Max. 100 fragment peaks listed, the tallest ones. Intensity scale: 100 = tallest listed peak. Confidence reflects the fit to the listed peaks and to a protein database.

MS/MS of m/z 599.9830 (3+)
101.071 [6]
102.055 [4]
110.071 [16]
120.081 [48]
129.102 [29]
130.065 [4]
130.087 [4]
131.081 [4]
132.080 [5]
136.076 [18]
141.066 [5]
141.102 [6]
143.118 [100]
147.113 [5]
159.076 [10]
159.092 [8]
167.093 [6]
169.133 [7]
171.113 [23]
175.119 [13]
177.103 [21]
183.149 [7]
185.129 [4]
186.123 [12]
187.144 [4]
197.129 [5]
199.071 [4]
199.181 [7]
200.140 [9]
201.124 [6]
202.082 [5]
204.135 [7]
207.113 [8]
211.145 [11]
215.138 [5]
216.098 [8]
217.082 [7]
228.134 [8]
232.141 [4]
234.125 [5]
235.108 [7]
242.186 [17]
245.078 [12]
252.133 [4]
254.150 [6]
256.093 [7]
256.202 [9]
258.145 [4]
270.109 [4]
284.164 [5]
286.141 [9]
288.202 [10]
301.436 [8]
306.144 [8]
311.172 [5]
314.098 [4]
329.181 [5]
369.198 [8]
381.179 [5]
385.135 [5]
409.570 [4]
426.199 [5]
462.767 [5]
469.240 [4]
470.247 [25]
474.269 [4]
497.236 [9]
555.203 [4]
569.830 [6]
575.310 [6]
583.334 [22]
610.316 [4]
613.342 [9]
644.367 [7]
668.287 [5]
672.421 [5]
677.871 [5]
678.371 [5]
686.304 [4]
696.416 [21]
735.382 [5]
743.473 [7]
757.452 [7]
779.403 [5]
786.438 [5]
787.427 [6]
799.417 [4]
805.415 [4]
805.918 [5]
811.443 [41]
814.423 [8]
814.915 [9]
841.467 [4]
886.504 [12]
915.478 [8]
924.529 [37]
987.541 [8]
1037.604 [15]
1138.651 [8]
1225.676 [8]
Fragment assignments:
y1 +R	175.119
y2 +H(cam)	369.198
y3 +T	470.247
y4 +I	583.334
y5 +I	696.416
y6 +D	811.443
y7 +I	924.529
y7++	462.767
y8 +I	1037.604
y9 +T	1138.651
y9++	569.830
y10 +S	1225.676
y10++	613.342
y11++ +E	677.871
y12++ +D	735.382
y14++ +GT	814.423
b2 +GL	171.113
b3 +G	228.134
b4 +T	329.181
y14-H2O++	805.415
b4-H2O	311.172
b5-H2O	426.199
a2	143.118
a3	200.140
internal GT-CO	131.081
internal GT-H2O	141.066
internal GT	159.076
internal TI-CO	187.144
internal TI-H2O	197.129
internal TD-H2O	199.071
internal TI	215.138
internal TD	217.082
internal DE	245.078
imm(E)	102.055
imm(H)	110.071
y11++ isotope	678.371
y14-H2O++ isotope	805.918
Proposed sequence: GLGTDESTIIDIITH(cam)R
ID confidence: likely
Precursor neutral mass: 1796.927 Da

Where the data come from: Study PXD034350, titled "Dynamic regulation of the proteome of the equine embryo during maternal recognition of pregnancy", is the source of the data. This sample is of Equus caballus origin. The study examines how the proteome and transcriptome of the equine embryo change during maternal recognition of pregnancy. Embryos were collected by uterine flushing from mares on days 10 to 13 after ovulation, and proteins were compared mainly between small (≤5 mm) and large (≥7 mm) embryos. Sample details: material: embryo (conceptus). The sample was digested using trypsin. MS/MS on Q Exactive HF, fragmentation by HCD.